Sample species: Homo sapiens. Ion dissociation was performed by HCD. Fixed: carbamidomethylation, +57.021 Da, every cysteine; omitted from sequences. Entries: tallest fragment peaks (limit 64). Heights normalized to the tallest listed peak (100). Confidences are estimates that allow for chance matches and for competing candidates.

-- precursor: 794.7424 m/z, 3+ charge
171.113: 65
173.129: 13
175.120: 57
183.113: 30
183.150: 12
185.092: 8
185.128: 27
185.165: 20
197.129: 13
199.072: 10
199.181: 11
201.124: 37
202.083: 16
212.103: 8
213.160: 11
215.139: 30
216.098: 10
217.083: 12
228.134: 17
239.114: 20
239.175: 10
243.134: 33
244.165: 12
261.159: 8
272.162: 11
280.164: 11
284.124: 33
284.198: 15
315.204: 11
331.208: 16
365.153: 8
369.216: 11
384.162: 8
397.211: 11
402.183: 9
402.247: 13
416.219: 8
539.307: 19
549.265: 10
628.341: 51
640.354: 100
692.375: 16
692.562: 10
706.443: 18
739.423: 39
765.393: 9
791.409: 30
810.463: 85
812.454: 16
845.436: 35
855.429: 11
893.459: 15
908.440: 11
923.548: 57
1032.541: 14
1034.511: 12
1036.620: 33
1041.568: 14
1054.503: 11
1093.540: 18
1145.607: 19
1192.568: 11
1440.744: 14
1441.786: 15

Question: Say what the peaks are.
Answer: b2 at 171.113 | y1 at 175.120 | AGV internal at 228.134 | AVT internal at 272.162 | b3 at 284.198 | y3 at 331.208 | CQL internal at 402.183 | y4 at 402.247 | y5 at 539.307 | y6 at 640.354 | y7 at 739.423 | y8 at 810.463 | y9 at 923.548 | y10 at 1036.620

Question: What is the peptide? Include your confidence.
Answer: AVIENSESLDCQLLAVTHAGVR
Reliability: almost certain

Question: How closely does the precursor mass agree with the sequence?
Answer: The expected m/z is 794.7409, making the error +1.9 ppm.